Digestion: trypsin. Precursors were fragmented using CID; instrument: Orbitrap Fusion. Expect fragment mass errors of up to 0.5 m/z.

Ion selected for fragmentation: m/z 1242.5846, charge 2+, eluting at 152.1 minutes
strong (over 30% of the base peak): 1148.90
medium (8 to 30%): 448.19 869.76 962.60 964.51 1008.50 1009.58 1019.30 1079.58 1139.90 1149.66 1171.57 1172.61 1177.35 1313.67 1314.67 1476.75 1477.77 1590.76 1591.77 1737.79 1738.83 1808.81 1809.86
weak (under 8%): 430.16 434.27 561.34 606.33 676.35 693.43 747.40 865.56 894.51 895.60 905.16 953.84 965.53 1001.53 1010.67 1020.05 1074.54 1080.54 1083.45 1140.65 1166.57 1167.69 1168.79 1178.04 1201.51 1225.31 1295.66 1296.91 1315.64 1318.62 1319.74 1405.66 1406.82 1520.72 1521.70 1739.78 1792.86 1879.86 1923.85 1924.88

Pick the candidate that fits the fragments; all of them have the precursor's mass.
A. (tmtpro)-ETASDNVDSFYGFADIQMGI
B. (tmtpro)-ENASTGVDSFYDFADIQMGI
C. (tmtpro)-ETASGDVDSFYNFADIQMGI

It is C, (tmtpro)-ETASGDVDSFYNFADIQMGI.

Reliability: secure
Labelled peaks: 448.19 (y4+), 561.34 (y5+), 676.35 (y6+), 747.40 (y7+), 894.51 (y8+), 1008.50 (y9+), 1171.57 (y10+), 1318.62 (y11+), 1405.66 (y12+), 1520.72 (y13+), 434.27 (b1+), 606.33 (b3+), 693.43 (b4+), 865.56 (b6+), 964.51 (b7+), 1079.58 (b8+), 1166.57 (b9+), 1313.67 (b10+), 1476.75 (b11+), 1590.76 (b12+), 1737.79 (b13+), 1808.81 (b14+), 1923.85 (b15+), 430.16 (y4-H2O+), 1295.66 (b10-H2O+), 965.53 (b7+ 13C), 1009.58 (y9+ 13C), 1080.54 (b8+ 13C), 1167.69 (b9+ 13C), 1172.61 (y10+ 13C), 1314.67 (b10+ 13C), 1319.74 (y11+ 13C), 1406.82 (y12+ 13C), 1477.77 (b11+ 13C), 1521.70 (y13+ 13C), 1591.77 (b12+ 13C), 1809.86 (b14+ 13C), 1924.88 (b15+ 13C)